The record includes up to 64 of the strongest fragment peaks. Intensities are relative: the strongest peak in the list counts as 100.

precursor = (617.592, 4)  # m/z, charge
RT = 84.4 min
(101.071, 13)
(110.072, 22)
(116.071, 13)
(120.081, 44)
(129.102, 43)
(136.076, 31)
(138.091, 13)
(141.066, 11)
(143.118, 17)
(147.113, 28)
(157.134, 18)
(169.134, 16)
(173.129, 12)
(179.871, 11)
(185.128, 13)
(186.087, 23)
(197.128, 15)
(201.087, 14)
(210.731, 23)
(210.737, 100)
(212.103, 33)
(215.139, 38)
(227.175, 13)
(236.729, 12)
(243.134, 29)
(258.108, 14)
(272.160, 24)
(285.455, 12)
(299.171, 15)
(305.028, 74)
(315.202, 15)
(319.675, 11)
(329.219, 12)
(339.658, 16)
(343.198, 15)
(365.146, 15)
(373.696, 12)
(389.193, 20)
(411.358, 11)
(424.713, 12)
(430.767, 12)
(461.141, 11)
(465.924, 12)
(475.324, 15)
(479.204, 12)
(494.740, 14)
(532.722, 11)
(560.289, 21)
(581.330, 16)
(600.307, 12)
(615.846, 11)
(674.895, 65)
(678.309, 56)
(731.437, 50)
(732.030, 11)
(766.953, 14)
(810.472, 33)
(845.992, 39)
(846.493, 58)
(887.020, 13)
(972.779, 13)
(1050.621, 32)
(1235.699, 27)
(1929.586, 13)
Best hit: LESYNAVASAILGQSEVFISLKK
Certainty: near certain
Modified residues: none
Bond coverage: 11 of 22
Annotation:
(101.071, 13) imm(Q)
(110.072, 22) none
(116.071, 13) none
(120.081, 44) imm(F)
(129.102, 43) y1-H2O
(136.076, 31) imm(Y)
(138.091, 13) none
(141.066, 11) none
(143.118, 17) none
(147.113, 28) y1
(157.134, 18) none
(169.134, 16) none
(173.129, 12) none
(179.871, 11) none
(185.128, 13) none
(186.087, 23) none
(197.128, 15) none
(201.087, 14) none
(210.731, 23) none
(210.737, 100) none
(212.103, 33) none
(215.139, 38) a2
(227.175, 13) none
(236.729, 12) none
(243.134, 29) b2
(258.108, 14) none
(272.160, 24) SAI internal
(285.455, 12) none
(299.171, 15) LGQ internal
(305.028, 74) none
(315.202, 15) none
(319.675, 11) none
(329.219, 12) SLK internal
(339.658, 16) none
(343.198, 15) ASAI internal
(365.146, 15) SYN internal
(373.696, 12) none
(389.193, 20) none
(411.358, 11) none
(424.713, 12) none
(430.767, 12) none
(461.141, 11) none
(465.924, 12) none
(475.324, 15) y4
(479.204, 12) none
(494.740, 14) none
(532.722, 11) none
(560.289, 21) none
(581.330, 16) y10-NH3(2+)
(600.307, 12) none
(615.846, 11) none
(674.895, 65) y12(2+)
(678.309, 56) b6
(731.437, 50) y13(2+)
(732.030, 11) none
(766.953, 14) y14(2+)
(810.472, 33) y15(2+)
(845.992, 39) y16(2+)
(846.493, 58) y16(2+) 13C
(887.020, 13) none
(972.779, 13) none
(1050.621, 32) y9
(1235.699, 27) y11
(1929.586, 13) none

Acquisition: The material is from Bacillus subtilis subsp. subtilis str. 168. Digest: trypsin. The mass spectrometer used for acquisition was Q Exactive HF.